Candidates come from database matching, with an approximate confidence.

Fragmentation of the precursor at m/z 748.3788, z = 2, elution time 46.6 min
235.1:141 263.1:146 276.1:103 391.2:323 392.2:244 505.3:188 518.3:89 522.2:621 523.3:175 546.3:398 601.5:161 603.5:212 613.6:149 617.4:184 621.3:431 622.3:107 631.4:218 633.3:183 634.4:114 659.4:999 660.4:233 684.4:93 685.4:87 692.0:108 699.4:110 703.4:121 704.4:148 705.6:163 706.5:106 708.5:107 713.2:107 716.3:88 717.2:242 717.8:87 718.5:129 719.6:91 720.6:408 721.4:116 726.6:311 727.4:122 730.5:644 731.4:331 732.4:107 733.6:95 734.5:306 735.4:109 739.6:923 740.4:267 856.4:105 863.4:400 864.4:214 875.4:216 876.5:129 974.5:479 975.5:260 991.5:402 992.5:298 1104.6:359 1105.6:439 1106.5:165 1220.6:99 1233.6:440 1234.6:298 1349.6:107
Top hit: YVELQELVMDEK
Assignment confidence: confident, 99%
Mass error: +10.3 ppm
Cleavages seen: 10 of 11
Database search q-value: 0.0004
Peptide ends: one end was not made by the enzyme
Labelled peaks:
a2	235.1
b2	263.1
y2	276.1
y3	391.2
b3	392.2
b4	505.3
y4	522.2
y4 iso1	523.3
y10^2	617.4
y5	621.3
y5 iso1	622.3
b5	633.3
y6-18	716.3
y6	734.5
y6 iso1	735.4
parent-18^2	739.6
y7	863.4
y7 iso1	864.4
b7	875.4
b7 iso1	876.5
b8	974.5
b8 iso1	975.5
y8	991.5
y8 iso1	992.5
y9	1104.6
b9	1105.6
b9 iso1	1106.5
b10	1220.6
y10	1233.6
y10 iso1	1234.6
b11	1349.6

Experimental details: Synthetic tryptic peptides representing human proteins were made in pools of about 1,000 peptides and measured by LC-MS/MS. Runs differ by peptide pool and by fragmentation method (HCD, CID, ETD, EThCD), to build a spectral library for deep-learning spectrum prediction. Experimental condition: run type: standard; material: synthetic tryptic peptide pool. Instrument: Orbitrap Fusion ETD, CID. MS2 resolution: low (0.5 m/z tolerance). Material: synthetic peptides.